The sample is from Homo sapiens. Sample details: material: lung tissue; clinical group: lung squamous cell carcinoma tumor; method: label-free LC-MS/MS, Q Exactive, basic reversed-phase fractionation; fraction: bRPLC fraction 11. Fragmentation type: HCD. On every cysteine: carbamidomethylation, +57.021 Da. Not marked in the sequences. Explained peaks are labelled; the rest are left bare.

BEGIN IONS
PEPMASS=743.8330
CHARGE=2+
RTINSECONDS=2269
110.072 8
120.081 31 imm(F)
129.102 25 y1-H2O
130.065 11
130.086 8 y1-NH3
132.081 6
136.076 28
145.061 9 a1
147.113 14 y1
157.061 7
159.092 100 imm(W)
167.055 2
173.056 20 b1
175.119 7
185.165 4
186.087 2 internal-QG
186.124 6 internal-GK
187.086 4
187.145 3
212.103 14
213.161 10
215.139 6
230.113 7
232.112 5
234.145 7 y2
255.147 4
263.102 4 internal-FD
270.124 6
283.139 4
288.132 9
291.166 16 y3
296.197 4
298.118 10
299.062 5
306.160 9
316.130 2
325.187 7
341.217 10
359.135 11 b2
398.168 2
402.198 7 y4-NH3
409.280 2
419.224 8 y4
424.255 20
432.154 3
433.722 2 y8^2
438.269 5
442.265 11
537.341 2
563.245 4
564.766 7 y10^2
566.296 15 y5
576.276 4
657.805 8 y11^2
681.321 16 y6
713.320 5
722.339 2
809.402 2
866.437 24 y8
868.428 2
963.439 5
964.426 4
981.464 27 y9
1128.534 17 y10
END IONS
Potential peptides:
1. (carb)-EWFDGKDFQGSK - almost certain, 99%
Molecular formula: C67H91N17O22
Calculated mass: 1485.6525 Da
Share of listed intensity explained: 59%
Bond coverage: 10 of 11
Species: Homo sapiens
Observed mass: 1485.651 Da
Residues the ladder does not order: G5-K6